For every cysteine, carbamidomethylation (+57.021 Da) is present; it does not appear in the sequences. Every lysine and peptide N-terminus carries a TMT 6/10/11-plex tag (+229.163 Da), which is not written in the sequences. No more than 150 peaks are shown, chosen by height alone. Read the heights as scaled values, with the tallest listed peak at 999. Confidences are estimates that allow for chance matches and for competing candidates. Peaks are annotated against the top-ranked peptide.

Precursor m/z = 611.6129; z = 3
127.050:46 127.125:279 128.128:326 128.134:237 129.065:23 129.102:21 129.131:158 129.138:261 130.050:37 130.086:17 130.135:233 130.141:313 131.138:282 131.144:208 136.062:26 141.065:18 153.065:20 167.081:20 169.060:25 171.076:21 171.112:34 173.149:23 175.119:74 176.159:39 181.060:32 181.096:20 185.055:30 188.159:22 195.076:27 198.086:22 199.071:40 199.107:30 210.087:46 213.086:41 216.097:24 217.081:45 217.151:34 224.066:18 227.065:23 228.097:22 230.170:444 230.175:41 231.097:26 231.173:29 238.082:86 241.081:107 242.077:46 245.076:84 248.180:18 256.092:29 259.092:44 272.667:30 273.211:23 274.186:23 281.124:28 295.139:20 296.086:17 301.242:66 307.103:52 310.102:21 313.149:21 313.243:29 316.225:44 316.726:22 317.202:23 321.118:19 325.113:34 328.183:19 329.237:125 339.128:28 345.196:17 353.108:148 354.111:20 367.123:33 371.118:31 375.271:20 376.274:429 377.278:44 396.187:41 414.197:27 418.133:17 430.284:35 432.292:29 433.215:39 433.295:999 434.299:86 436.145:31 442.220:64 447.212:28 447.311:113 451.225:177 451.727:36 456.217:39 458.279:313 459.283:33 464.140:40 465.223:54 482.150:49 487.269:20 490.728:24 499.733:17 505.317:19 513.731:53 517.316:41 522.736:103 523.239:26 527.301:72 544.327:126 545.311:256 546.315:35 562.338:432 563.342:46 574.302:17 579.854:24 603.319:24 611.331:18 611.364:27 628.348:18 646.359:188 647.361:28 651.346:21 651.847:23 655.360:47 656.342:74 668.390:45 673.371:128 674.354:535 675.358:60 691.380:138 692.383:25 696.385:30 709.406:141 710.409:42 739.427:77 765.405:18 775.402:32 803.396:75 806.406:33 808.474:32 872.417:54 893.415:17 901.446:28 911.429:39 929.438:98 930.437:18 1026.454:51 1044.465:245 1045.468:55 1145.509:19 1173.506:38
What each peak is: 127.125 = reporter ion, 128.128 = reporter ion, 128.134 = reporter ion, 129.131 = reporter ion, 129.138 = reporter ion, 130.135 = reporter ion, 130.141 = reporter ion, 131.138 = reporter ion, 131.144 = reporter ion, 199.071 = internal-ES-H2O, 217.081 = internal-ES, 217.151 = y2 2+, 227.065 = internal-DE-H2O, 230.170 = intact tag, 231.097 = internal-EE-CO, 231.173 = intact tag 13C, 241.081 = internal-EE-H2O, 245.076 = internal-DE, 259.092 = internal-EE, 272.667 = y3-H2O 2+, 301.242 = a1, 329.237 = b1, 376.274 = y1, 377.278 = y1 13C, 430.284 = a2, 433.295 = y2, 434.299 = y2 13C, 458.279 = b2, 459.283 = b2 13C, 517.316 = a3, 527.301 = b3-H2O, 544.327 = y3-H2O, 545.311 = b3, 546.315 = b3 13C, 562.338 = y3, 563.342 = y3 13C, 646.359 = a4, 647.361 = a4 13C, 656.342 = b4-H2O, 673.371 = y4-H2O, 674.354 = b4, 675.358 = b4 13C, 691.380 = y4, 692.383 = y4 13C, 775.402 = a5, 803.396 = b5, 806.406 = y5, 872.417 = b6-H3PO4, 929.438 = b7-H3PO4, 930.437 = b7-H3PO4 13C, 1044.465 = b8-H3PO4, 1045.468 = b8-H3PO4 13C, 1173.506 = b9-H3PO4
Best hit: VESEES[+79.9663]GDEEGK
Probability correct: 0.99
Other contenders: none
Mods: phosphorylation on S6; Formula: C66[13C]8H120N15[15N]2O34P; Calculated monoisotopic mass: 1831.8130 Da; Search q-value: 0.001; Protein's organism: Homo sapiens; Order taken from the database: S6-G7

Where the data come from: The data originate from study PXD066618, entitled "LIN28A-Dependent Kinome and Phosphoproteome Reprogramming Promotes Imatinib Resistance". Sample from Homo sapiens. Experimental condition: material: cells; medium: IMDM with GlutaMAX and 10% fetal bovine serum; extract: pSer/pThr phosphopeptides (Ti4+-IMAC). For digestion, trypsin was used. The peptide ions were fragmented by HCD; the mass spectrometer was Q Exactive Plus.